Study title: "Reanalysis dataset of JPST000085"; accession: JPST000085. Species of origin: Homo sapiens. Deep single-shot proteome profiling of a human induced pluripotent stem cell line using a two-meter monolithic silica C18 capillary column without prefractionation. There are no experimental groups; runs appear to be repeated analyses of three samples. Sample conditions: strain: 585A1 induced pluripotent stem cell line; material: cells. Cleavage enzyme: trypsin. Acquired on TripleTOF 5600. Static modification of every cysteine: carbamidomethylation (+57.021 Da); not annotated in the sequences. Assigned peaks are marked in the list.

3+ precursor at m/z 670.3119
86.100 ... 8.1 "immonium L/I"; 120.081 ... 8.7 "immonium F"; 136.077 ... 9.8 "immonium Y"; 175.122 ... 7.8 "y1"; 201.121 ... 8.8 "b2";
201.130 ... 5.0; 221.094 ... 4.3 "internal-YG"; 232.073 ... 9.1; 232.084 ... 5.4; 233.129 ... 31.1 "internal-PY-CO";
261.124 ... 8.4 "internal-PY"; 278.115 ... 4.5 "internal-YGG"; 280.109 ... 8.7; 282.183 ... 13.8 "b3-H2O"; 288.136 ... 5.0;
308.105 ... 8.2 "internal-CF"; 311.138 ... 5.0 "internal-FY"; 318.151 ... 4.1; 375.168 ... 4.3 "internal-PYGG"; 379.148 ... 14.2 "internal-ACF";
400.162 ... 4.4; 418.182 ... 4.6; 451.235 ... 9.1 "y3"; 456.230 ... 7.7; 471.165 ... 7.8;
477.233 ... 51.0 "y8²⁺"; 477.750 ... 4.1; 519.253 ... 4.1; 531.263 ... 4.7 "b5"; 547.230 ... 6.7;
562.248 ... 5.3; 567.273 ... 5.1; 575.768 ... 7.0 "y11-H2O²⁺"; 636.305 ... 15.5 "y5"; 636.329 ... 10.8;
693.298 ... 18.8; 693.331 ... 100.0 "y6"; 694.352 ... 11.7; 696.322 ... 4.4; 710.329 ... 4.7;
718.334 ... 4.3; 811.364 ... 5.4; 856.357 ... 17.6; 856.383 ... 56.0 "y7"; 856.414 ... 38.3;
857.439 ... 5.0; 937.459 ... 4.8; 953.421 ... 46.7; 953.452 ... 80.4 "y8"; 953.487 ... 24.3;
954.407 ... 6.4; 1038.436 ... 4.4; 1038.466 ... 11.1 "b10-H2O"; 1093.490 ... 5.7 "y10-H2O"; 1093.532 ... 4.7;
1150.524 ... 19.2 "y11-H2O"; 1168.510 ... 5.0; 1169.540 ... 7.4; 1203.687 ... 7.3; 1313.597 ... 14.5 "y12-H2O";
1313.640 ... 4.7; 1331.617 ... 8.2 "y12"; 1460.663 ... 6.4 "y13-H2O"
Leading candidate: LSVACFYGGTPYGGQFER
Conf.: high
Alternatives: none
PTMs: only the fixed ones; Elemental formula: C91H129N23O27S; Theoretical neutral mass: 2007.9149 Da; Precursor mass error: -0.5 ppm; Explained intensity: 62%; Cleavages seen: 9 of 17; Source protein: Nucleolar RNA helicase 2 (DDX21, Q9NR30); Taxon: Homo sapiens; Order taken from the database: L1-S2, V3-C5, Y7-T10, G14-Q15, F16-E17